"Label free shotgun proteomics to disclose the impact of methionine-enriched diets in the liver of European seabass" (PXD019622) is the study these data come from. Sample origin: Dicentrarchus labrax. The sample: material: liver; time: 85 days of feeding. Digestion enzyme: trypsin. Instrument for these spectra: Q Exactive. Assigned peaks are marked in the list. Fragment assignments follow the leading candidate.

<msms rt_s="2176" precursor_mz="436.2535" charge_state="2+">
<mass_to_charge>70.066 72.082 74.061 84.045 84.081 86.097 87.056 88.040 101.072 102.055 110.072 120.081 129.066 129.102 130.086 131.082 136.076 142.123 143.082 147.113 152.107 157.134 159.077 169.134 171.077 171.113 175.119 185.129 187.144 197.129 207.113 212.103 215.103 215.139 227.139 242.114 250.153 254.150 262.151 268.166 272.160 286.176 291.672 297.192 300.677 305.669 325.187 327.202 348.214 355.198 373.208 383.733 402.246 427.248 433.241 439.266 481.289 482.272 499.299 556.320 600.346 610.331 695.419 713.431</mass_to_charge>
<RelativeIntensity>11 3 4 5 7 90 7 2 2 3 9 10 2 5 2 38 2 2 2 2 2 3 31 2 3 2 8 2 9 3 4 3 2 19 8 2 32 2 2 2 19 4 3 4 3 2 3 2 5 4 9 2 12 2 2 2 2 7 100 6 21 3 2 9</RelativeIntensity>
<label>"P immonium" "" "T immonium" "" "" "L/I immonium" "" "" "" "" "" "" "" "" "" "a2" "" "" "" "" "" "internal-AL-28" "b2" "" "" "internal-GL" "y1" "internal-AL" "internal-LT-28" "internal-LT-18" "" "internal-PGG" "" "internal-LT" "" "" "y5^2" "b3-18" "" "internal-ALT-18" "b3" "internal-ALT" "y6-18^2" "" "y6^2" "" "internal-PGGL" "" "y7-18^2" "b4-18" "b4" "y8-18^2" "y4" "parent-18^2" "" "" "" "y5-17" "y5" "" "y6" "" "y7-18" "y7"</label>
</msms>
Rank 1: SALTPGGLR
Certainty: 0.99
Not ruled out: nothing close
Modified residues: none | Molecular formula: C37H66N12O12 | Precursor mass error: +0.2 ppm | Matched intensity: 81% | Cleavages seen: 5 of 8 | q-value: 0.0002 | Measured neutral mass: 870.492 Da